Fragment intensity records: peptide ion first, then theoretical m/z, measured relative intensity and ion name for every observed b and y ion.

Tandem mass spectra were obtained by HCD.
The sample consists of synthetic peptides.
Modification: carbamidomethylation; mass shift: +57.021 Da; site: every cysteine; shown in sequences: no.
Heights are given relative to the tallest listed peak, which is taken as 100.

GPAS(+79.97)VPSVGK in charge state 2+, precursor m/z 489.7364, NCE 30
147.113	23	y1
155.081	45	b2
204.134	31	y2
226.119	21	b3
303.203	10	y3
377.181	8	y7++
390.235	9	y4
461.226	42	y9++
487.287	100	y5
586.356	13	y6
753.354	12	y7
824.391	7	y8

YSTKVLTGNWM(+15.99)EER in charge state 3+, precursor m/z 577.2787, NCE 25
175.119	26	y1
251.103	28	b2
290.623	3	y4++
304.162	23	y2
346.703	5	b6++
383.663	44	y5++
433.204	54	y3
440.685	13	y6++
469.195	5	y7++
480.245	8	b4
482.759	8	b9++
519.719	15	y8++
575.798	13	b10++
579.314	13	b5
580.240	100	y4
689.843	10	y11++
692.398	21	b6
713.837	3	b12++
740.367	51	y12++
766.319	46	y5
778.359	3	b13++
783.883	59	y13++
793.445	13	b7
850.467	15	b8
880.362	15	y6
937.383	23	y7
964.510	31	b9
1038.431	13	y8
1151.515	8	y9
1250.583	5	y10

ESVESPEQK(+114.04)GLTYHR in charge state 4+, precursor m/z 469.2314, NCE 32
156.593	4	y2++
175.119	38	y1
217.082	11	b2
238.124	11	y3++
288.648	17	y4++
312.178	40	y2
316.150	8	b3
373.701	14	y6++
448.234	60	y10+++
475.241	61	y3
477.244	19	y11+++
494.770	18	y7++
576.289	100	y4
623.320	17	y9++
671.847	66	y10++
689.373	19	y5
715.363	20	y11++
746.394	51	y6
779.884	9	y12++
988.532	12	y7

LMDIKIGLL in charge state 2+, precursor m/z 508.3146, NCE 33
132.102	20	y1
245.132	23	b2
245.186	7	y2
360.159	36	b3
415.292	8	y4
451.773	2	y8++
473.243	2	b4
543.386	48	y5
601.338	21	b5
656.471	38	y6
714.422	2	b6
771.497	100	y7
884.527	6	b8
902.538	34	y8

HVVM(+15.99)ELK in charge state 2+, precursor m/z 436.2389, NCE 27
147.113	92	y1
237.135	100	b2
242.123	8	b4++
260.197	82	y2
306.644	14	b5++
336.203	13	b3
389.239	15	y3
483.238	15	b4
536.275	11	y4
612.281	99	b5
635.343	96	y5
725.365	22	b6
734.412	62	y6

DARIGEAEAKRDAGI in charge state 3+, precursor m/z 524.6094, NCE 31
187.071	3	b2
330.195	22	y6++
343.172	5	b3
357.182	5	b7++
365.714	50	y7++
421.704	5	b8++
430.235	3	y8++
456.257	3	b4
465.754	21	y9++
513.278	6	b5
521.270	6	b10++
530.275	1	y10++
531.289	100	y5
558.786	6	y11++
615.328	6	y12++
642.321	26	b6
659.383	23	y6
693.378	3	y13++
713.358	24	b7
730.421	16	y7
842.400	42	b8
859.463	4	y8
913.437	21	b9

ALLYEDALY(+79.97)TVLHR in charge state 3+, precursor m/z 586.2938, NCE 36
175.119	52	y1
185.128	71	b2
312.178	40	y2
425.262	45	y3
491.250	9	y7++
524.330	19	y4
526.768	19	y8++
584.282	21	y9++
625.378	51	y5
648.803	7	y10++
730.334	20	y11++
868.408	100	y6
981.492	48	y7
1052.529	35	y8
1167.556	42	y9
1296.598	6	y10

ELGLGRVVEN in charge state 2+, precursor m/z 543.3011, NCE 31
133.061	20	y1
243.134	11	b2
262.103	5	y2
300.155	7	b3
470.261	1	b5
616.341	3	y5
626.362	3	b6
673.363	47	y6
725.430	5	b7
786.447	10	y7
824.499	12	b8
843.468	100	y8
953.541	9	b9
956.552	2	y9

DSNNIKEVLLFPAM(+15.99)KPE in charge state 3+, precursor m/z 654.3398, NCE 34
148.060	15	y1
187.108	1	y3++
203.066	2	b2
245.113	9	y2
344.670	100	y6++
373.208	12	y3
401.190	3	b7++
418.205	20	y7++
431.152	14	b4
450.725	7	b8++
507.267	7	b9++
520.244	9	y4
544.236	20	b5
563.809	1	b10++
580.823	1	y10++
591.281	21	y5
672.331	2	b6
688.333	87	y6
801.374	14	b7
835.402	13	y7
858.953	2	b15++
900.442	22	b8
907.479	2	b16++
948.486	3	y8
1013.526	26	b9
1126.610	12	b10